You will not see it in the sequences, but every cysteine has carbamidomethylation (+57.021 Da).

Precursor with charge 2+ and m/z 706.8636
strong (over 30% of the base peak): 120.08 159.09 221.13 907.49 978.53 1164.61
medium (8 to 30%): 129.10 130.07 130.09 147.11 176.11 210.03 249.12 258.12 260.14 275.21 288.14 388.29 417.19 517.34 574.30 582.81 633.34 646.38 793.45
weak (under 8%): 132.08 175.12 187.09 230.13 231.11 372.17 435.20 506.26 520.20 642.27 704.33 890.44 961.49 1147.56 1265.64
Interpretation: FTWANFEELKK, probability 99%
Elemental formula: C68H97N15O18; Precursor mass error: -0.7 ppm; Measured neutral mass: 1411.713 Da; Residues whose order the peaks leave open: none
Peak assignments:
120.08 → immonium F
129.10 → y1-H2O
130.09 → y1-NH3
147.11 → y1
159.09 → immonium W
221.13 → a2
230.13 → internal WA-CO
231.11 → b2-H2O
249.12 → b2
258.12 → internal WA
260.14 → internal TW-CO
275.21 → y2
288.14 → internal TW
388.29 → y3
417.19 → b3-H2O
435.20 → b3
517.34 → y4
574.30 → y9-NH3 2+
582.81 → y9 2+
633.34 → y10 2+
646.38 → y5
793.45 → y6
907.49 → y7
978.53 → y8
1164.61 → y9

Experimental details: The protein sample was treated with trypsin for digestion. Instrument of acquisition: Q Exactive.